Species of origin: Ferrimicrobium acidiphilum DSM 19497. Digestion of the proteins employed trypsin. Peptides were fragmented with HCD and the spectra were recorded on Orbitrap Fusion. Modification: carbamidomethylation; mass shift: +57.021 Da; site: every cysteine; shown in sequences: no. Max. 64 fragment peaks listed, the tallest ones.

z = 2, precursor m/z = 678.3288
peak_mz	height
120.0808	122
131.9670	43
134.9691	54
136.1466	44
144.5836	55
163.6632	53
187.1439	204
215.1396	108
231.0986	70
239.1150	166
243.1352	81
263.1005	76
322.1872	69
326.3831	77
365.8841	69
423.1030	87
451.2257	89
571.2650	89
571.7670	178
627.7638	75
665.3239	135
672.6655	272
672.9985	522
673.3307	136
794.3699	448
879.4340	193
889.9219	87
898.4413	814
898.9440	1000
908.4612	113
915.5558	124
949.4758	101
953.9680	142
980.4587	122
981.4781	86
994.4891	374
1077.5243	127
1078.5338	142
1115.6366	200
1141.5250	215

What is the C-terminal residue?
Arginine [R].

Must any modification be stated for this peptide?
Yep: oxidation on M3.

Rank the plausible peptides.
1. TLM(ox)SIEVDFER (very strong, 99%)

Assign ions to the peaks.
| m/z | ion |
|---|---|
| 451.2257 | y3 |
| 665.3239 | y5 |
| 794.3699 | y6 |
| 994.4891 | y8 |
| 1141.5250 | y9 |
| 571.2650 | y9++ |
| 215.1396 | b2 |
| 1077.5243 | y9-CH4SO |
| 673.3307 | b6-H2O |
| 187.1439 | a2 |
| 120.0808 | imm(F) |
| 1078.5338 | y9-CH4SO isotope |